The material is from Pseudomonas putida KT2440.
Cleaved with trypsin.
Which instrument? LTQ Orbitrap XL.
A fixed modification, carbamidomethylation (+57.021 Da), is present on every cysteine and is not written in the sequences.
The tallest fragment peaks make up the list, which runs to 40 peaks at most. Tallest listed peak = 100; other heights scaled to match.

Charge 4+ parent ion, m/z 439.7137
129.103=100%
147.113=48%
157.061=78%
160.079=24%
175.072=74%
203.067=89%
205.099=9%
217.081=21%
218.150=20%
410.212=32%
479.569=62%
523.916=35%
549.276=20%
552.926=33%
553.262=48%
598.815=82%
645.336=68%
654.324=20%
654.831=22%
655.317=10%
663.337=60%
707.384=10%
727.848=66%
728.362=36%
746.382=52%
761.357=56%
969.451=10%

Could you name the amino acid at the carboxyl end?
That is lysine (K).

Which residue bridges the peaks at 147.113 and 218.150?
The gap comes to 71.037. The residue that fits is alanine (A), residue mass 71.037.

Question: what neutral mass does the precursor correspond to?
By the relation M = (m/z − 1.00728) × 4, M is 1754.826 Da.

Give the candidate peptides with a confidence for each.
VSDEEVKAHYDQHAK (prob. 90%) or VSDDEIKAHYDQHAK (prob. 5%)

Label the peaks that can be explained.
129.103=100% y1-H2O
147.113=48% y1
157.061=78% unknown
160.079=24% unknown
175.072=74% unknown
203.067=89% unknown
205.099=9% unknown
217.081=21% unknown
218.150=20% y2
410.212=32% unknown
479.569=62% unknown
523.916=35% y13^3
549.276=20% y9^2
552.926=33% y14^3
553.262=48% y14^3 13C
598.815=82% y10^2
645.336=68% unknown
654.324=20% y11-H2O^2
654.831=22% y11-NH3^2
655.317=10% unknown
663.337=60% y11^2
707.384=10% unknown
727.848=66% y12^2
728.362=36% unknown
746.382=52% unknown
761.357=56% y6
969.451=10% y8

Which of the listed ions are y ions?
y1, y2, y6, y8, y9, y10, y11, y12, y13 and y14.